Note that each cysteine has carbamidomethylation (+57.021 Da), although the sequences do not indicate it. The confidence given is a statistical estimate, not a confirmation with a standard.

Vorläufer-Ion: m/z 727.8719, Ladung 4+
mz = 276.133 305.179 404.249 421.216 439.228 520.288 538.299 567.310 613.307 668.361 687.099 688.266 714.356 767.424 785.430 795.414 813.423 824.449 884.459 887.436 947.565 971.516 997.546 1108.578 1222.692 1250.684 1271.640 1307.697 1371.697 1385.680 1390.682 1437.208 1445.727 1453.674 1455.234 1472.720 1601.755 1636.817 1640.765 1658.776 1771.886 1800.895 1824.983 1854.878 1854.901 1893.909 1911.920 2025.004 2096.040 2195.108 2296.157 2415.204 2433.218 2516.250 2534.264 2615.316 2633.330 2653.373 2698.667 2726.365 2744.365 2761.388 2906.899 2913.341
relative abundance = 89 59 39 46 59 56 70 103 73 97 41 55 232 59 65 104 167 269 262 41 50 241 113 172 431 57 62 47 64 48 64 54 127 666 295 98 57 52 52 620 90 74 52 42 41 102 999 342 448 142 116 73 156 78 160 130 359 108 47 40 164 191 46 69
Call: FQVTHTVALGT(-18.01)IGESNYHFGVTYVGTK
Conf.: probable, 85%
Other contenders: anything else, unlikely, 15%
Mods: dehydration on T11; Formula: C134H198N34O39; Calculated monoisotopic mass: 2907.4555 Da; Precursor error: +1.0 ppm; Bonds covered: 23 of 26; Observed mass: 2907.458 Da; Order not fixed by the main ion series: T11-I12, G25-K27
Fragment assignments: y3 305.179; y4 404.249; y5 567.310; y6 668.361; y7 767.424; y8 824.449; y9 971.516; y10 1108.578; y11 1271.640; y12 1385.680; y13 1472.720; y14 1601.755; y15 1658.776; y17 1854.901; y18 1911.920; y19 2025.004; y20 2096.040; y21 2195.108; y22 2296.157; y23 2433.218; y24 2534.264; y25 2633.330; y26 2761.388; b2 276.133; b5 613.307; b6 714.356; b7 813.423; b8 884.459; b9 997.546; b12 1250.684; b13 1307.697; b17 1800.895; y15-18 1640.765; y18-18 1893.909; y23-18 2415.204; y24-18 2516.250; y25-18 2615.316; b7-18 795.414; a7 785.430; a12 1222.692; int(VTHT) 439.228

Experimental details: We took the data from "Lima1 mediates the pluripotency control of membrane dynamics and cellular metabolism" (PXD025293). The sample analysed here came from Mus musculus. Sample details: treatment: proximity-dependent biotinylation of Lima1 interactors; extract: anti-biotin antibody enrichment of biotinylated peptides. Cleaved with trypsin. Run on timsTOF Pro. Note that fragments of known charge are reported as if singly charged.